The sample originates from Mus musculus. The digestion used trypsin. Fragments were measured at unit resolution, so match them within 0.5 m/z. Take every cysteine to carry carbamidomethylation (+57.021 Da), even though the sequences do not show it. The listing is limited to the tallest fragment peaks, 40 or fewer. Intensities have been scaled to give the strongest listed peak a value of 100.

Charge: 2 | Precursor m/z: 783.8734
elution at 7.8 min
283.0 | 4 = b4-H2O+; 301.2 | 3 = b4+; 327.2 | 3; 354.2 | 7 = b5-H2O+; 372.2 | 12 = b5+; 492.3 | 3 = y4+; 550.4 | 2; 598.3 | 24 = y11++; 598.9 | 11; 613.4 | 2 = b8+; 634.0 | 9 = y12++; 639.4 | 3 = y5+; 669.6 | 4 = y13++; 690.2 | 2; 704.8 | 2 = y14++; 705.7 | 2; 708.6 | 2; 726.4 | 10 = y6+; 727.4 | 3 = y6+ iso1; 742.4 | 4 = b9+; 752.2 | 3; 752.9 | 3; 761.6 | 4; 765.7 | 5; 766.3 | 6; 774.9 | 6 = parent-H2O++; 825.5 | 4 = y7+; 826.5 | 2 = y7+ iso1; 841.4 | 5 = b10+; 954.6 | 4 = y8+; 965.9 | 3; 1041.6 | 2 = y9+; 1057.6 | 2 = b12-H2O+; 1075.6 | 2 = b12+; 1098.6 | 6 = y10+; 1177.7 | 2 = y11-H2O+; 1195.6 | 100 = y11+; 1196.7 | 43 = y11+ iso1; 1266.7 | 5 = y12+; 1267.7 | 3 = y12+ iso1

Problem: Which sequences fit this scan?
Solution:
  SAAAAPGSEVSFTESR | 99%